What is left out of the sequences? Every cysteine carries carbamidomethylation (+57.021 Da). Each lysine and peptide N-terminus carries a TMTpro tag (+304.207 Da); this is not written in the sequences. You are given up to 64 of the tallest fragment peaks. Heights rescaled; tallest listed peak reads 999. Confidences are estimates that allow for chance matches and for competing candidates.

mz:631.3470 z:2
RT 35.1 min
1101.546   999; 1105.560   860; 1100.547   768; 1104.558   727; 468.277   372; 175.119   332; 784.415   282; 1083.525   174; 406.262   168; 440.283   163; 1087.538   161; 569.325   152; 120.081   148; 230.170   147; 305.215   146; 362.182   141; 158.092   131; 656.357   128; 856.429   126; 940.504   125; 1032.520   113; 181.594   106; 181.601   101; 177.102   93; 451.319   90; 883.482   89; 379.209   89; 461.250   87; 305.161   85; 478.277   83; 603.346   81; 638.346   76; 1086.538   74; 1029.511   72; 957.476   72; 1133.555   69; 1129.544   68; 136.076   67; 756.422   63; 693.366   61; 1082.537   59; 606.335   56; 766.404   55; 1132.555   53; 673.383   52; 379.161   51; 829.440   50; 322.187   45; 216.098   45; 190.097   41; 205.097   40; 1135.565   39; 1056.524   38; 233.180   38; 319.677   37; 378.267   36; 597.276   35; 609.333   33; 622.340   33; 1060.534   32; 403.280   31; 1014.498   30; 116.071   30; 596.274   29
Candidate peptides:
#1 TYSQVGFR - confident, 99%
Calculated mass: 1260.6787 Da | Mass error: +0.6 ppm | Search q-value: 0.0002 | Source protein: Mitochondrial ornithine transporter 1 (Slc25a15, Q9WVD5) | Organism: Mus musculus | Order not shown by the fragments: none
Interpreted peaks:
  120.081 immonium F
  136.076 immonium Y
  158.092 y1-NH3
  175.119 y1
  305.161 y2-NH3
  305.215 cleaved tag
  322.187 y2
  362.182 y3-NH3
  378.267 a1
  379.161 internal-YSQ
  379.209 y3
  406.262 b1
  461.250 y4-NH3
  478.277 y4
  569.325 b2
  606.335 y5
  622.340 precursor-H2O²⁺
  638.346 b3-H2O
  656.357 b3
  693.366 y6
  756.422 a4
  766.404 b4-H2O
  784.415 b4
  856.429 y7
  883.482 b5
  940.504 b6

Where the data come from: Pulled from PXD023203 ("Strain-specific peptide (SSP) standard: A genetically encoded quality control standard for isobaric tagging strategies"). The analysed material came from Mus musculus. The sample: material: liver; mixed channels: liver from 8 mouse strains (129S1/SvImJ, A/J, C57BL/6J, CAST/EiJ, NOD/ShiLtJ, NZO/HlLtJ, PWK/PhJ, WSB/EiJ). The digesting enzyme was trypsin. Spectra were recorded on Orbitrap Eclipse using HCD fragmentation.